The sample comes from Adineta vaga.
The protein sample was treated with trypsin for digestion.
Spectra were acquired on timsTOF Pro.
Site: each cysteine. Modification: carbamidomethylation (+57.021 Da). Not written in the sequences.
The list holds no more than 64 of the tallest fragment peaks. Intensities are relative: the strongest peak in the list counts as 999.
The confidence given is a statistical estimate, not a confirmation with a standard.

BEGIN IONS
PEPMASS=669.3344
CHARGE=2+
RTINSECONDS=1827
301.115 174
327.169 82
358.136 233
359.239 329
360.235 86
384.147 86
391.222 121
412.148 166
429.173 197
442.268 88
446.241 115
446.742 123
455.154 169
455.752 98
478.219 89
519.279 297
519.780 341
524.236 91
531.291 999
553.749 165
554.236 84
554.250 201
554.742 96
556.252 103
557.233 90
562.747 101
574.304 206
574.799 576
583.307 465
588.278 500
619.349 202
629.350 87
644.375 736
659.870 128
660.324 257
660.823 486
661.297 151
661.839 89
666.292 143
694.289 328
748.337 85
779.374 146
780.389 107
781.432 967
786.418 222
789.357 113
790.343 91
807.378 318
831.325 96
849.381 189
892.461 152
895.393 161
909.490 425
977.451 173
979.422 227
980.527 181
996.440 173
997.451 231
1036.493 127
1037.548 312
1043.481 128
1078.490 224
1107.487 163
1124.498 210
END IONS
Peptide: GNEGAQHLGDALR, probability 0.99
PTMs: none
Elemental formula: C54H88N20O20
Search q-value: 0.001
Measured neutral mass: 1336.654 Da
Termini: one end was not made by the enzyme
Fragment assignments:
301.12,b3
358.14,b4
359.24,y3
391.22,y7²⁺
412.15,b5-NH3
429.17,b5
446.24,y8-H2O²⁺
446.74,y8-H2O²⁺ iso1
519.28,y10²⁺
519.78,y10²⁺ iso1
531.29,y5
557.23,b6
574.80,y11-H2O²⁺
644.38,y6
660.32,parent-H2O²⁺
660.82,parent-NH3²⁺
666.29,a7
694.29,b7
781.43,y7
789.36,b8-H2O
790.34,b8-NH3
807.38,b8
892.46,y8-NH3
909.49,y8
979.42,b10
980.53,y9
1037.55,y10